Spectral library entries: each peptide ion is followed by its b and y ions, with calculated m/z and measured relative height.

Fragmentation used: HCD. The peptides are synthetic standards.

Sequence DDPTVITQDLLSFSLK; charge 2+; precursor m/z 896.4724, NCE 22
147.113 / 4 y1
260.197 / 4 y2
328.114 / 3 b3
347.229 / 14 y3
429.162 / 15 b4
494.297 / 10 y4
528.230 / 46 b5
581.329 / 25 y5
641.314 / 48 b6
682.395 / 1 y12++
694.413 / 9 y6
742.362 / 12 b7
781.445 / 100 y14++
807.497 / 5 y7
838.959 / 2 y15++
870.420 / 5 b8
922.524 / 15 y8
985.447 / 3 b9
1050.583 / 19 y9
1098.531 / 6 b10
1151.631 / 75 y10
1211.615 / 8 b11
1264.715 / 92 y11
1298.647 / 3 b12
1363.783 / 11 y12
1464.831 / 3 y13

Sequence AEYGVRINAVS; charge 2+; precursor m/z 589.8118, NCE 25
106.050 / 11 y1
201.087 / 56 b2
205.118 / 22 y2
276.155 / 2 y3
364.150 / 8 b3
390.198 / 1 y4
421.172 / 5 b4
452.238 / 19 b8++
487.756 / 100 b9++
489.772 / 9 y9++
520.240 / 4 b5
537.291 / 24 b10++
659.383 / 11 y6
676.341 / 8 b6
758.452 / 4 y7
789.425 / 7 b7
815.473 / 19 y8
903.468 / 11 b8
974.505 / 97 b9
978.537 / 30 y9
1073.574 / 9 b10

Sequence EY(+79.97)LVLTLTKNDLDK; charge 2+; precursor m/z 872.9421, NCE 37
147.113 / 16 y1
262.140 / 19 y2
373.080 / 100 b2
375.224 / 10 y3
486.164 / 91 b3
490.251 / 11 y4
524.288 / 3 y9++
580.830 / 4 y10++
585.232 / 25 b4
604.294 / 33 y5
630.364 / 3 y11++
698.316 / 3 b5
732.389 / 25 y6
833.436 / 42 y7
946.520 / 30 y8
1047.568 / 55 y9
1160.652 / 50 y10
1259.721 / 15 y11
1372.805 / 5 y12

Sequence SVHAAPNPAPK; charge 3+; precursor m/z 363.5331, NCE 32
147.113 / 15 y1
187.108 / 1 b2
206.631 / 22 y4++
233.624 / 3 b5++
244.166 / 100 y2
282.150 / 8 b6++
315.203 / 18 y3
324.167 / 33 b3
395.204 / 46 b4
412.255 / 40 y4
466.241 / 60 b5
526.298 / 2 y5
563.294 / 4 b6
677.337 / 5 b7

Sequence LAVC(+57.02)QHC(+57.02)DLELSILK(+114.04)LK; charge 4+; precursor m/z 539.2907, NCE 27
147.113 / 7 y1
185.128 / 20 b2
251.671 / 1 y3++
260.197 / 16 y2
284.197 / 4 b3
308.213 / 11 y4++
364.755 / 6 y5++
408.271 / 4 y6++
464.813 / 3 y7++
492.705 / 12 b8++
502.335 / 58 y3
549.247 / 12 b9++
613.768 / 61 b10++
615.419 / 100 y4
624.322 / 1 y14+++
670.310 / 16 b11++
681.024 / 4 y16+++
713.826 / 16 b12++
728.503 / 25 y5
815.535 / 25 y6
928.619 / 4 y7
935.979 / 2 y14++
984.403 / 4 b8
1097.487 / 5 b9
1226.529 / 10 b10
1426.645 / 1 b12

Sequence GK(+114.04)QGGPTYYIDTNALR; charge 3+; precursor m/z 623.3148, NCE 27
175.119 / 6 y1
288.203 / 3 y2
300.167 / 5 b2
359.240 / 8 y3
401.725 / 3 y7++
428.225 / 9 b3
452.220 / 4 b8++
473.283 / 13 y4
483.256 / 2 y8++
485.247 / 3 b4
533.751 / 4 b9++
542.268 / 7 b5
574.331 / 37 y5
615.312 / 4 y10++
689.358 / 100 y6
740.369 / 14 b7
802.442 / 59 y7
903.432 / 29 b8
965.505 / 27 y8
1066.495 / 22 b9
1128.568 / 5 y9

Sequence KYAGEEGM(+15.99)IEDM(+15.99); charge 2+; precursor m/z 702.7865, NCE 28
166.053 / 71 y1
281.080 / 100 y2
292.166 / 5 b2
363.203 / 10 b3
410.123 / 16 y3
420.224 / 2 b4
441.687 / 8 b8++
498.229 / 3 b9++
523.207 / 12 y4
549.267 / 13 b5
562.750 / 2 b10++
620.264 / 8 b11++
678.309 / 16 b6
727.264 / 6 y6
735.331 / 7 b7
856.306 / 4 y7
882.366 / 33 b8
995.450 / 44 b9
1042.370 / 2 y9
1113.407 / 3 y10
1124.493 / 45 b10
1239.520 / 24 b11